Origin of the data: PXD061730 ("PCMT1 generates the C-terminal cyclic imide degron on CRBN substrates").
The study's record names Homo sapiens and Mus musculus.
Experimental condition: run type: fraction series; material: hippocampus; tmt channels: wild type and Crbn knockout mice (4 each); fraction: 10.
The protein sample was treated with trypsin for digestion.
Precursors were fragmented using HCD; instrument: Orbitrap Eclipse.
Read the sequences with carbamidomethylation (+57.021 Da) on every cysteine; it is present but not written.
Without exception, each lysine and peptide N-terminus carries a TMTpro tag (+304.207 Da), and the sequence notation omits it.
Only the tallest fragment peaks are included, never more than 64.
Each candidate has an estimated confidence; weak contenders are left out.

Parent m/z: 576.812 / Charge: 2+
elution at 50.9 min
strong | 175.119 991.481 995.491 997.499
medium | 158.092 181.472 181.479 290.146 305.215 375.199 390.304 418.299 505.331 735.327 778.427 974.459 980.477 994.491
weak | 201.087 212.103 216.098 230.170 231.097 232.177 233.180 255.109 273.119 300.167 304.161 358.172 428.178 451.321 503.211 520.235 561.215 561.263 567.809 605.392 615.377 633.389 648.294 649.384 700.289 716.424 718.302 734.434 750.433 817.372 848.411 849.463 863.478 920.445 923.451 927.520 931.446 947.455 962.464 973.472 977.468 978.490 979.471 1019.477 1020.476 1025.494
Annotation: 158.092: y1-NH3; 175.119: y1; 273.119: y2-NH3; 290.146: y2; 305.215: tag ion; 390.304: a1; 418.299: b1; 503.211: y4-NH3; 505.331: b2; 520.235: y4; 567.809: precursor-H2O^2; 605.392: a3; 615.377: b3-H2O; 633.389: b3; 648.294: y5; 716.424: b4-H2O; 718.302: y6-NH3; 734.434: b4; 735.327: y6; 863.478: b5
Interpretation: LSQTEDR (almost certain)
Modifications: only the fixed ones
Formula: C41[13C]7H82N12[15N]2O18
Share of listed intensity explained: 35%
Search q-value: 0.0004
Neutral mass: 1151.609 Da
Order taken from the database: none